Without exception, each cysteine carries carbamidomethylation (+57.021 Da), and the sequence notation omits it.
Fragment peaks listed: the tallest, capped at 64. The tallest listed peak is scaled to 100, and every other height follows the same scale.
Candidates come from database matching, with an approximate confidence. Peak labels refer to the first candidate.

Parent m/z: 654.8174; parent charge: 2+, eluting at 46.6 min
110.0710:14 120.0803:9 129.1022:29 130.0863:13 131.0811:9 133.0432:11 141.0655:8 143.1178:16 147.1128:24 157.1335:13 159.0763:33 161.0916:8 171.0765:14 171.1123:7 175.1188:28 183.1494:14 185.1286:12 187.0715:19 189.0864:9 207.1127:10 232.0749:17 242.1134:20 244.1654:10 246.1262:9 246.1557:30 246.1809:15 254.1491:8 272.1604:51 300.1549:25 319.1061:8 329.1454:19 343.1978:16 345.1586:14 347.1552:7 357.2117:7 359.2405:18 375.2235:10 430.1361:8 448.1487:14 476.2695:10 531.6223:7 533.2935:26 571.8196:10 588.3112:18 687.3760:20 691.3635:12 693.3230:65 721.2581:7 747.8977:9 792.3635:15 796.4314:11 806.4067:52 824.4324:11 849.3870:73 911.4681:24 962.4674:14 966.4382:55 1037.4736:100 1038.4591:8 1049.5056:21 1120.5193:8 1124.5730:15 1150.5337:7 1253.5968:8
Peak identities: 147.1128 y1, 246.1809 y2, 375.2235 y3, 476.2695 y4, 533.2935 y5, 693.3230 y6, 806.4067 y7, 966.4382 y8, 1037.4736 y9, 159.0763 b2, 272.1604 b3, 343.1978 b4, 129.1022 y1-H2O, 130.0863 y1-NH3, 357.2117 y3-H2O, 141.0655 b2-H2O, 254.1491 b3-H2O, 131.0811 a2, 244.1654 a3, 143.1178 internal GI-CO, 157.1335 internal IA-CO, 171.1123 internal GI, 185.1286 internal IA, 232.0749 internal AC, 319.1061 internal CGT, 345.1586 internal IAC, 448.1487 internal CGTE, 133.0432 Imm-C(cam)
Leading candidate: TGIACLCGTEVK
Probability correct: 99%
PTMs: only the fixed ones; Molecular formula: C53H93N15O19S2; Mass error: -0.8 ppm; Matched intensity: 54%; Organism: Homo sapiens; Measured neutral mass: 1307.620 Da

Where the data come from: Origin (species): Homo sapiens. Conditions of this sample: clinical group: histologically normal; time: adult; material: spinal cord; extract: SDS-PAGE gel protein fractionation; method: gel fractionation, LTQ Orbitrap Elite; fraction: 07. Enzyme: trypsin. Spectra were acquired by HCD fragmentation.